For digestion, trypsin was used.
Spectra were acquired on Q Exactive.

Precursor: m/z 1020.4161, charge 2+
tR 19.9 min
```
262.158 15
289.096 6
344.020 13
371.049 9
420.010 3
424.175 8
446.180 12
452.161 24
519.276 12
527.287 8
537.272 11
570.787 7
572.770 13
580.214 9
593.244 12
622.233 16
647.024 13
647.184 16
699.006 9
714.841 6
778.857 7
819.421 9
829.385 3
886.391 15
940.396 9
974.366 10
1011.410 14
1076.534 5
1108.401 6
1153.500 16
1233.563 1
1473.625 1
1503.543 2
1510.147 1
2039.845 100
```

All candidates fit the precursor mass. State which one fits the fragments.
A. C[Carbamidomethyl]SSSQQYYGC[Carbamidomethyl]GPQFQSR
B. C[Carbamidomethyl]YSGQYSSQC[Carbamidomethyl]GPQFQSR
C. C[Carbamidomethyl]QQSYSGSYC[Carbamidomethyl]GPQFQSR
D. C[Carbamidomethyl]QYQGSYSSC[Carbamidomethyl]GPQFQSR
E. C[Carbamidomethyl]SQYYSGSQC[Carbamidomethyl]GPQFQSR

Answer: D
Matched b and y ions: 4 for A, 4 for B, 5 for C, 9 for D and 4 for E.

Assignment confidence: 0.99
Assignments:
b2	289.096
b3	452.161
y4-18	519.276
y4	537.272
b4	580.214
y7	819.421
y16^2	940.396
b8	974.366
precursor-18^2	1011.410
y10	1153.500
b13	1503.543